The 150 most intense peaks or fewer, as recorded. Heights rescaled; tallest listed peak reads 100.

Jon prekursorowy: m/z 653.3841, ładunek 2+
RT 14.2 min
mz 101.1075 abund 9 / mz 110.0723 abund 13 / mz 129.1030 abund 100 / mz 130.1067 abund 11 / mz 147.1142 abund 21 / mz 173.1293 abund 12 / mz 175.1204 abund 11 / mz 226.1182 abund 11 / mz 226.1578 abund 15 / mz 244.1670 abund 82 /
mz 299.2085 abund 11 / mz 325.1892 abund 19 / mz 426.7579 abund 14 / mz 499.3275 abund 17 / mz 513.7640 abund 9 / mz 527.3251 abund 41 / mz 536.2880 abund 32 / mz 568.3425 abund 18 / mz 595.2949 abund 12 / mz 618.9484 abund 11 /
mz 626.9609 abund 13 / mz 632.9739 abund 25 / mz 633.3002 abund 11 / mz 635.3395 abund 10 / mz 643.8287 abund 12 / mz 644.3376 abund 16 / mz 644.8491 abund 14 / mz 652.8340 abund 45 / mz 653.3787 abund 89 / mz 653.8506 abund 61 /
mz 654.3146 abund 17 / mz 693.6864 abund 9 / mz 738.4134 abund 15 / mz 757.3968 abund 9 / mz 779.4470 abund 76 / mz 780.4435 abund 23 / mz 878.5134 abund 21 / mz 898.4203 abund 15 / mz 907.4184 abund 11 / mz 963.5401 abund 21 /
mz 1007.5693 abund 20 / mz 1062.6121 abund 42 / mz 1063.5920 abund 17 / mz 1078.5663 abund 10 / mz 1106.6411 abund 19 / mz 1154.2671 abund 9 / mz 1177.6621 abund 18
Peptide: KAVEVPNPQVPK, 0.99
Modified residues: none; Molecular formula: C59H100N16O17; Monoisotopic mass: 1304.7452 Da; Error: +6.4 ppm; Backbone bonds with an ion: 9 of 11; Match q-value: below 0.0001; From protein: AlgX/AlgJ SGNH hydrolase-like domain-containing protein (C3Y92_03035, A0A4P6HK88); Protein positions: 291-302; Stretches of unproven order: P6-N7, P8-Q9
Peak assignments:
m/z 147.1142: y1
m/z 244.1670: y2
m/z 568.3425: y5
m/z 779.4470: y7
m/z 878.5134: y8
m/z 1007.5693: y9
m/z 1106.6411: y10
m/z 1177.6621: y11
m/z 299.2085: b3
m/z 527.3251: b5
m/z 738.4134: b7
m/z 963.5401: b9
m/z 1062.6121: b10
m/z 129.1030: y1-18
m/z 226.1578: y2-18
m/z 101.1075: a1
m/z 499.3275: a5
m/z 226.1182: internal PQ
m/z 325.1892: internal PQV
m/z 536.2880: internal PNPQV
m/z 130.1067: y1-18 M+1
m/z 780.4435: y7 M+1

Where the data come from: Sample details: material: cells; genotype: wild type; treatment: electron donor: ethanol; dose: 20 mM; medium: sulfate basal medium with cobalt and vitamin B12; time: mid-exponential phase. Digestion enzyme: trypsin. These are HCD spectra acquired on Orbitrap Exploris 480.